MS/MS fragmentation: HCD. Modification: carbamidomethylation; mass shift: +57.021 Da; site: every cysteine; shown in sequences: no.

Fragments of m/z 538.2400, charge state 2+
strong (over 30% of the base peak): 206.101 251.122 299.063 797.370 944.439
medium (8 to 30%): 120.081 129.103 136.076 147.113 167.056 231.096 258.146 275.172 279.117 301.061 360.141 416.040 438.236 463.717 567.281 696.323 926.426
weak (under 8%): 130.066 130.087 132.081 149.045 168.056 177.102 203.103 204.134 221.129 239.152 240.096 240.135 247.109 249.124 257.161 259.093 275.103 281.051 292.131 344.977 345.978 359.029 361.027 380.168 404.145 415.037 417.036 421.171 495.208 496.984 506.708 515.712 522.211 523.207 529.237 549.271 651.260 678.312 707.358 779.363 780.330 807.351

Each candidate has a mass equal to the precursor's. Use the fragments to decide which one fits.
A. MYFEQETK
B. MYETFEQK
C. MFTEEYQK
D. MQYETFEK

C.

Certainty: probable, 90%
Identified fragments: imm F at 120.081 | y1-H2O+ at 129.103 | y1-NH3+ at 130.087 | imm Y at 136.076 | y1+ at 147.113 | int. TE-CO at 203.103 | int. FT-CO at 221.129 | int. TE at 231.096 | int. FT at 249.124 | a2+ at 251.122 | y2-H2O+ at 257.161 | y2-NH3+ at 258.146 | int. EE at 259.093 | y2+ at 275.172 | b2+ at 279.117 | int. YQ at 292.131 | int. TEE at 360.141 | b3+ at 380.168 | int. EYQ at 421.171 | y3+ at 438.236 | y7-H2O++ at 463.717 | int. TEEY at 523.207 | prec-H2O++ at 529.237 | y4-H2O+ at 549.271 | y4+ at 567.281 | y5-H2O+ at 678.312 | y5+ at 696.323 | y6-H2O+ at 779.363 | y6+ at 797.370 | y7-H2O+ at 926.426 | y7+ at 944.439